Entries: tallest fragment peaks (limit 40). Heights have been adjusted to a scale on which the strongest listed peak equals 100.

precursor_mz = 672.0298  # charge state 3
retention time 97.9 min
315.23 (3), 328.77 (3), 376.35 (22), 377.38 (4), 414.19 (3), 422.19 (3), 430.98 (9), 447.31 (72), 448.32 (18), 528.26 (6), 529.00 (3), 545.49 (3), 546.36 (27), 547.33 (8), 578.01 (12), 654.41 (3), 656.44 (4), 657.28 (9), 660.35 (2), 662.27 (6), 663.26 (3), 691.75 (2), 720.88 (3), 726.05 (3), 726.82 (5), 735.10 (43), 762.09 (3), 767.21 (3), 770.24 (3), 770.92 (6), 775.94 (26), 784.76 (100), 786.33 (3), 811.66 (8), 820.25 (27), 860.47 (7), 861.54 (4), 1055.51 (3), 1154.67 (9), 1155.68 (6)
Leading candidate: NHLTGQFQEVWQVAK(+229.16)
ID confidence: 0.85
Formula: C89[13C]4H141N24[15N]O25 | Error: +2.0 ppm | Explained intensity: 79% | Observed mass: 2013.068 Da | Order not shown by the fragments: N1-E9, W11-Q12
Identified fragments: 376.35: y1; 377.38: y1 M+1; 430.98: y5^2; 447.31: y2; 448.32: y2 M+1; 528.26: b9^2; 546.36: y3; 547.33: y3 M+1; 578.01: b10^2; 656.44: y4-H2O; 735.10: b12^2; 784.76: b13^2; 820.25: b14^2; 860.47: y5; 861.54: y5 M+1; 1055.51: b9; 1154.67: b10; 1155.68: b10 M+1

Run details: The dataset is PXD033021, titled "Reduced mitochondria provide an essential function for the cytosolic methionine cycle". The sample was obtained from Paratrimastix pyriformis. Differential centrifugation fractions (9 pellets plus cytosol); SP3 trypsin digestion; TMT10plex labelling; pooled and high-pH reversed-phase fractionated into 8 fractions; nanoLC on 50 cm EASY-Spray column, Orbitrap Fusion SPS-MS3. The sample: material: cells; tmt channels: differential centrifugation subcellular fractions (LOPIT). Peptides were produced with trypsin as the protease. Fragmentation by CID; spectra measured on Orbitrap Fusion. Fragments were measured at unit resolution, so match them within 0.5 m/z.